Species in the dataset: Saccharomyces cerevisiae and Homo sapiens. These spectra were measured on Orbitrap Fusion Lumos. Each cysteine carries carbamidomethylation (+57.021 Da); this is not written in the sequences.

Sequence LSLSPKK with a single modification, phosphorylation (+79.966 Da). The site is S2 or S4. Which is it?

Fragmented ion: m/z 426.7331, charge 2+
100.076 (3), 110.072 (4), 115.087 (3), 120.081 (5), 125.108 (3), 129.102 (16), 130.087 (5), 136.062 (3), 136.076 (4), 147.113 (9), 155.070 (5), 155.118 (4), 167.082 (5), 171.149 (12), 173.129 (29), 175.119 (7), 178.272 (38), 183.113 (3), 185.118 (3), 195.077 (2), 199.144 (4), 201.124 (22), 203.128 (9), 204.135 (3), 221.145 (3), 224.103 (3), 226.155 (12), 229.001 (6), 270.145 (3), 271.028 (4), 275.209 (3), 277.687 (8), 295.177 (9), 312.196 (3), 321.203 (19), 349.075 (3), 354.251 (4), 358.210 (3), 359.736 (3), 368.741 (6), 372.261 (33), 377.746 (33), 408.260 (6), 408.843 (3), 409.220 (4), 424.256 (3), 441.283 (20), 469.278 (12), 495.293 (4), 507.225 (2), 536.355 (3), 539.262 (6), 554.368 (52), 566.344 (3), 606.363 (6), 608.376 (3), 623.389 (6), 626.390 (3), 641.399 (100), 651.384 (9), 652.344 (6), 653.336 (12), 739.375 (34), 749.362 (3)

A modification at S4 accounts for b2 at 201.124, y4 at 539.262 and y5 at 652.344, whereas one at S2 does not. Position of the modification: S4. Written out: LSLS[Phospho]PKK.

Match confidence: very high
Peak labels: y1-H2O 129.102, y1-NH3 130.087, y1 147.113, a2 173.129, b2-H2O 183.113, b2 201.124, y4-H3PO4^2+ 221.145, int. PK 226.155, y2 275.209, y5-H3PO4^2+ 277.687, y6-H3PO4^2+ 321.203, y3-H2O 354.251, y3 372.261, p-H3PO4^2+ 377.746, y4-H3PO4 441.283, y4 539.262, y5-H3PO4 554.368, b6-H3PO4 608.376, y6-H3PO4 641.399, y5 652.344, y6 739.375